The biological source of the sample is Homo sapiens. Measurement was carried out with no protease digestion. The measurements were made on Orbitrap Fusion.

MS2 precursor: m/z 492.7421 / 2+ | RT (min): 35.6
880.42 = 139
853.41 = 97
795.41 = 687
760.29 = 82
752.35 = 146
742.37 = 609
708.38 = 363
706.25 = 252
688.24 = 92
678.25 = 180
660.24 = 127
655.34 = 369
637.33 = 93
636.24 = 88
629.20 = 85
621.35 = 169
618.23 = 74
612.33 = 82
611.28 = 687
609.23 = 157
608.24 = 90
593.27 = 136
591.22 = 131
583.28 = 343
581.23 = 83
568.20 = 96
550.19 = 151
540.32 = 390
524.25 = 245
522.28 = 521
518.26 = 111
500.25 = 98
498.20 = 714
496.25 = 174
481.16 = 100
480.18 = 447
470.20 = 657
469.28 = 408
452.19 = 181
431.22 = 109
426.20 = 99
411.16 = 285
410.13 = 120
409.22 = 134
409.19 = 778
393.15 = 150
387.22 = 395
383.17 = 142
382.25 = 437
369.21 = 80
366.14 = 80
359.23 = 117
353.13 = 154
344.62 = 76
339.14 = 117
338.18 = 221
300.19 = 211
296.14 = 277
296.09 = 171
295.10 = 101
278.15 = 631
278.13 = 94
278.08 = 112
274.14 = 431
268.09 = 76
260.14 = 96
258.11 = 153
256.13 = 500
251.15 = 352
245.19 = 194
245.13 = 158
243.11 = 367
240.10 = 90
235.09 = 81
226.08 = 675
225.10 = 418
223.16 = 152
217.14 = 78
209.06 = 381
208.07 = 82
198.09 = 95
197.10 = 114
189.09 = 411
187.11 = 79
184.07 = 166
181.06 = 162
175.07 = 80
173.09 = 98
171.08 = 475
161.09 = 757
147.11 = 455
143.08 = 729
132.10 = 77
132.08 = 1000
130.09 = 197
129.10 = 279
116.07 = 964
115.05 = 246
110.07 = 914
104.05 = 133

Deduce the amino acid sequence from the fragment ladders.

The precursor m/z of 492.7421 at charge 2+ translates to a neutral mass of 983.470 Da.

Starting from water plus a proton (19.018), the y series reads from the C-terminus:
y1 132.10: +113.08 = L/I
y2 245.19: +113.09 = L/I
y3 382.25: +137.06 = H
y4 469.28: +87.03 = S
y5 540.32: +71.04 = A
y6 655.34: +115.02 = D
y7 742.37: +87.03 = S
MH+ minus the last y ion: 242.11 = a gap (could be E + L/I, or N + Q, in either order)

Result: [242.11]SDASHLL, incomplete where a mass is shown. L stands for leucine or isoleucine, which have the same mass.

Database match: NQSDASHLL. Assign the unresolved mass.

242.11 Da is NQ, whose residues add up to 242.102.
Calculated mass 983.467 Da; observed 983.470 Da.

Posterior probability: 0.99
Interpreted peaks:
- y1, 132.10
- y2, 245.19
- y3, 382.25
- y4, 469.28
- y5, 540.32
- y6, 655.34
- y7, 742.37
- b2, 243.11
- y6-H2O, 637.33
- y8-NH3, 853.41
- b2-H2O, 225.10
- b2-NH3, 226.08
- b5-H2O, 498.20
- internal ASH-H2O, 278.13
- internal ASH, 296.14
- internal SHL, 338.18
- internal ASHL, 409.22
- internal DASH, 411.16
- Imm-H, 110.07